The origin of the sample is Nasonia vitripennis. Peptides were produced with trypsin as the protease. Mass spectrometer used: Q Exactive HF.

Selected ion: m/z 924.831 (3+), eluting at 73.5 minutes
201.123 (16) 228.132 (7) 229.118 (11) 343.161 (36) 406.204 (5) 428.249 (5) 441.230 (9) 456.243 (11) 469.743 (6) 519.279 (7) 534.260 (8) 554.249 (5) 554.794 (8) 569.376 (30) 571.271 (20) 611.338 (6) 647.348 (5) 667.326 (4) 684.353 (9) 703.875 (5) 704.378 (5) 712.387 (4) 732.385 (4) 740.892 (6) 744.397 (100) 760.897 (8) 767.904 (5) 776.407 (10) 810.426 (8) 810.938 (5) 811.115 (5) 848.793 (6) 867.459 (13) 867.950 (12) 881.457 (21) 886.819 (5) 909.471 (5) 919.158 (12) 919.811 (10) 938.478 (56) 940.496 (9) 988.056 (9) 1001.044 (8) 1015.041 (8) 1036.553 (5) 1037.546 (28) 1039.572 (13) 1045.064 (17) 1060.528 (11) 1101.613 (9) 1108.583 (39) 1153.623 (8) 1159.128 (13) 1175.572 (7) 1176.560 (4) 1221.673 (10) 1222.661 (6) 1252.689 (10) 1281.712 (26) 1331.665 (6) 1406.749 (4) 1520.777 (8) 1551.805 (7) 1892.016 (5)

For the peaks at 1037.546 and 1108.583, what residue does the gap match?
Gap: 71.037 | Match: alanine (A) | Residue mass: 71.037

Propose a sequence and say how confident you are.
1) DLNLDINKLNVNGGAIAVGHPLGASGSR (0.99)

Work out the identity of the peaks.
a2 201.123; LN internal 228.132; b2 229.118; b3 343.161; y4 406.204; a4 428.249; y9++ 441.230; b4 456.243; y10++ 469.743; y11++ 519.279; y6 534.260; b5-NH3 554.249; y12++ 554.794; b5 571.271; y13++ 611.338; y7 647.348; b6-NH3 667.326; b6 684.353; y16++ 703.875; y16++ iso1 704.378; b13++ 712.387; b14-NH3++ 732.385; b14++ 740.892; y8 744.397; y17++ 760.897; b15-NH3++ 767.904; b15++ 776.407; y18++ 810.426; y26+++ 848.793; y19++ 867.459; y9 881.457; b8-NH3 909.471; prec-NH3+++ 919.158; y10 938.478; y21++ 988.056; b20++ 1015.041; y22-NH3++ 1036.553; y11 1037.546; b9 1039.572; y22++ 1045.064; y23++ 1101.613; y12 1108.583; b10 1153.623; y24++ 1159.128; y13 1221.673; b11 1252.689; y16 1406.749; y17 1520.777; b15 1551.805; b19 1892.016